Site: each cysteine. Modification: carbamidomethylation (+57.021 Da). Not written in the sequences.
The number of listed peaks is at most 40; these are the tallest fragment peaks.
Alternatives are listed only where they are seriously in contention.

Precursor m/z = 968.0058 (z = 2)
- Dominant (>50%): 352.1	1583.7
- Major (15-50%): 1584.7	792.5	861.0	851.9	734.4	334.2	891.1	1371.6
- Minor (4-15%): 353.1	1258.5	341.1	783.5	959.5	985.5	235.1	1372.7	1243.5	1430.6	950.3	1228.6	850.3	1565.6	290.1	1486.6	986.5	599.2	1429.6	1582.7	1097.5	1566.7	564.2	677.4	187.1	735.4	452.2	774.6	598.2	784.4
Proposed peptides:
1. TLHPDLGTDK(+8)DK(+8)EQWK(+8) | 99%
Chemical formula: C66[13C]18H131N17[15N]6O28
Calculated mass: 1933.9960 Da
Error: +0.5 ppm
Share of listed intensity explained: 79%
Observed mass: 1933.997 Da
Order not shown by the fragments: T1-L2, G7-D9, K10-K12, E13-Q14
Assigned peaks:
y(2)	341.1
y(4)	598.2
y(7)	985.5
y(10)	1258.5
y(11)	1371.6
y(12)	1486.6
y(13)	1583.7
y(13)^2+	792.5
y(14)^2+	861.0
b(3)	352.1
b(5)	564.2
b(9)	950.3
b(15)^2+	891.1
y(3)-NH3	452.2
y(13)-H2O	1565.6
y(13)-H2O^2+	783.5
y(14)-H2O^2+	851.9
b(3)-H2O	334.2
a(2)	187.1
y(5) or b(7)	734.4
b(3) isotope	353.1
y(7) isotope	986.5
y(11) isotope	1372.7
y(13) isotope	1584.7

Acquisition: Material from Homo sapiens was analysed. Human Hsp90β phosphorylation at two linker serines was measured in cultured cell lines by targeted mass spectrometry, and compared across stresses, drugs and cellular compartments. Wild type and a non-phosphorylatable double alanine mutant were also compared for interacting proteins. Recorded on Orbitrap Fusion. Expect fragment mass errors of up to 0.5 m/z.